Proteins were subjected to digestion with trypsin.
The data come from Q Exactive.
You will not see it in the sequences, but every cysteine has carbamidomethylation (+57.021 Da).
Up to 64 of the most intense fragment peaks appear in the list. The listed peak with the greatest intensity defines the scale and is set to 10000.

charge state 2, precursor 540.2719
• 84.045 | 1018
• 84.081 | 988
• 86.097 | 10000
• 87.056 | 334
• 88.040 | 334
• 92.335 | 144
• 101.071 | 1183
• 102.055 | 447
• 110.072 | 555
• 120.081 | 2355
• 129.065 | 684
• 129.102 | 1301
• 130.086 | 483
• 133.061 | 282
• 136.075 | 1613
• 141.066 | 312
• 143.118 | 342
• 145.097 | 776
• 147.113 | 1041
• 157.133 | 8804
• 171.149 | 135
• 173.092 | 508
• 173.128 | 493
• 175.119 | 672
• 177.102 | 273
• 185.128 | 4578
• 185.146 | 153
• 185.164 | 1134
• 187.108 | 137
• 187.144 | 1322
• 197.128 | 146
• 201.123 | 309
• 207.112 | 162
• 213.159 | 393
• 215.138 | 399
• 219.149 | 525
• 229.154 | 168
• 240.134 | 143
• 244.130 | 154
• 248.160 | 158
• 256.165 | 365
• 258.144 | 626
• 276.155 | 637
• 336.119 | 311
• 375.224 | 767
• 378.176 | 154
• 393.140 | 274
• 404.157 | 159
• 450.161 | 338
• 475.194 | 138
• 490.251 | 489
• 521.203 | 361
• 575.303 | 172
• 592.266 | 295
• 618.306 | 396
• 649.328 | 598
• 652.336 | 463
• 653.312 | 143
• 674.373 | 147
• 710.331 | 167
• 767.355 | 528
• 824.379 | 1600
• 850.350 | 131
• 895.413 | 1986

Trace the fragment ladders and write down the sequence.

The 2+ precursor at m/z 540.2719 corresponds to a neutral mass of 1078.529 Da.

y-ion series, C-terminus onward, starting at 19.018 (water plus a proton):
y1 147.113: +128.095 = K
y2 276.155: +129.042 = E
y3 375.224: +99.069 = V
y4 490.251: +115.027 = D
y5 653.312: +163.061 = Y
y6 710.331: +57.019 = G
y7 767.355: +57.024 = G
y8 824.379: +57.024 = G
y9 895.413: +71.034 = A
Gap from the last y ion to MH+: 184.12 = a gap that fits A + L/I (order open)

b-ion series, N-terminus onward, starting at 1.007 (a proton):
b2 185.128: +184.121 = a gap that fits A + L/I (order open)
b3 256.165: +71.037 = A

From these steps alone: <184.121>AGGGYDVEK.

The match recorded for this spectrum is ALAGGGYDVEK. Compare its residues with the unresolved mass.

- AL: calculated 184.121, observed 184.121
Peptide mass: 1078.529 Da (calculated).

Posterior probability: 0.99
Assigned peaks:
y1 147.113
y2 276.155
y3 375.224
y4 490.251
y5 653.312
y6 710.331
y7 767.355
y8 824.379
y9 895.413
b2 185.128
b3 256.165
y1-H2O 129.102
y1-NH3 130.086
y2-H2O 258.144
a2 157.133
internal AG-CO 101.071
internal AG 129.065
internal GYD 336.119
internal GGYD 393.140
imm E-H2O 84.045
imm K-NH3 84.081
imm L/I 86.097
imm D 88.040
imm E 102.055
imm Y 136.075